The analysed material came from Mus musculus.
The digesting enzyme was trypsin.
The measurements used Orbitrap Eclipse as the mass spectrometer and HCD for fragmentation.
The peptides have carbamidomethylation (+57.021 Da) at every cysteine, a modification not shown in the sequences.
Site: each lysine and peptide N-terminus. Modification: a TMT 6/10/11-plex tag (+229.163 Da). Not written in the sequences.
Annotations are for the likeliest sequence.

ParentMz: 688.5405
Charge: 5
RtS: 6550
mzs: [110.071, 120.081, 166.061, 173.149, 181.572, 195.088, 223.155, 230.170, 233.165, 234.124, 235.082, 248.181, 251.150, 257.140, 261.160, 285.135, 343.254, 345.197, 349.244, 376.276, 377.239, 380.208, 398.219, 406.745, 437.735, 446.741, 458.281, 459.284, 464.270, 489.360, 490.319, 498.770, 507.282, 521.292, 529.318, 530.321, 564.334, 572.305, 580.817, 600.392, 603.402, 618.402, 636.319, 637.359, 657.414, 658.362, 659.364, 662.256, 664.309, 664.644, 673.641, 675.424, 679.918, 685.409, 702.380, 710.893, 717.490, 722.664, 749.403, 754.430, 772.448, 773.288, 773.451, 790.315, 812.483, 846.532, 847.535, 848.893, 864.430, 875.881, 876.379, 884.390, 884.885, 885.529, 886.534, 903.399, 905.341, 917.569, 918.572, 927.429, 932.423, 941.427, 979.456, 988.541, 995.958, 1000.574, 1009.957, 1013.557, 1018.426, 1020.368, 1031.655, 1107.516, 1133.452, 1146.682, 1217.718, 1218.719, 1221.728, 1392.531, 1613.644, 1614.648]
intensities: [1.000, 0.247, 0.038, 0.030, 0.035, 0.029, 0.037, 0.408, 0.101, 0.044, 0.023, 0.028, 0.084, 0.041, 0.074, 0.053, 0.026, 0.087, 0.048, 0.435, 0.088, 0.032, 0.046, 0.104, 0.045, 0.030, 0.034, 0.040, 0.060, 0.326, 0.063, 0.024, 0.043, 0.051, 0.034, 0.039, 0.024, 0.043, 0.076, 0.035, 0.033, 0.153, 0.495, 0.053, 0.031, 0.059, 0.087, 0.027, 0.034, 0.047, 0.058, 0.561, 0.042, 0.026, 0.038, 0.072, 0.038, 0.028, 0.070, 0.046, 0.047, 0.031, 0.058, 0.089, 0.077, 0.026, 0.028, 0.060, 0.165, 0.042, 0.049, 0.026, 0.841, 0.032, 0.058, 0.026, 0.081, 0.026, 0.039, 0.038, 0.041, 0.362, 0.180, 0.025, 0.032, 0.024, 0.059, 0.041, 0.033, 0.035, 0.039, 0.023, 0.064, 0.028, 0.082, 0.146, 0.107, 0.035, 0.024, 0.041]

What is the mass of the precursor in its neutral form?
Neutral mass: 3437.666 Da; formula: (m/z − 1.00728) × 5.

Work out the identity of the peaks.
y1 +K at 376.276, y2 +I at 489.360, y3 +E at 618.402, y4 +G at 675.424, y5 +H at 812.483, y5++ at 406.745, y7 +SN at 1013.557, y7++ at 507.282, y8++ +F at 580.817, y9++ +L at 637.359, y10++ +F at 710.893, b1 +F at 377.239, b2 +S at 464.270, b3 +G at 521.292, b4 +D at 636.319, b5 +L at 749.403, b6 +D at 864.430, b7 +D at 979.456, b8 +Q at 1107.516, b13++ at 884.885, b14++ +L at 941.427, b15++ +H at 1009.957, b15+++ at 673.641, b16+++ +F at 722.664, y3-H2O at 600.392, y4-H2O at 657.414, y7-NH3++ at 498.770, y8-NH3++ at 572.305, y10-NH3++ at 702.380, b13-H2O++ at 875.881, b13-NH3++ at 876.379, b14-H2O++ at 932.423, a1 at 349.244, int HG at 195.088, int LH-CO at 223.155, int FL-CO at 233.165, int LH at 251.150, int HF-CO at 257.140, int FL at 261.160, int HF at 285.135, int LHF at 398.219, H immonium at 110.071, F immonium at 120.081, tag ion at 230.170

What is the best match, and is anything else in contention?
FSGDLDDQTCREDLHFLFSNHGEIK (0.99)

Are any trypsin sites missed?
1: after R11.

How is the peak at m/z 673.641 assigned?
At m/z 673.641: b15+++, corresponding to the first 15 residues (FSGDLDDQTCREDLH), charge 3+.

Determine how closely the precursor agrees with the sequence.
The expected m/z is 688.5416, making the error -1.6 ppm.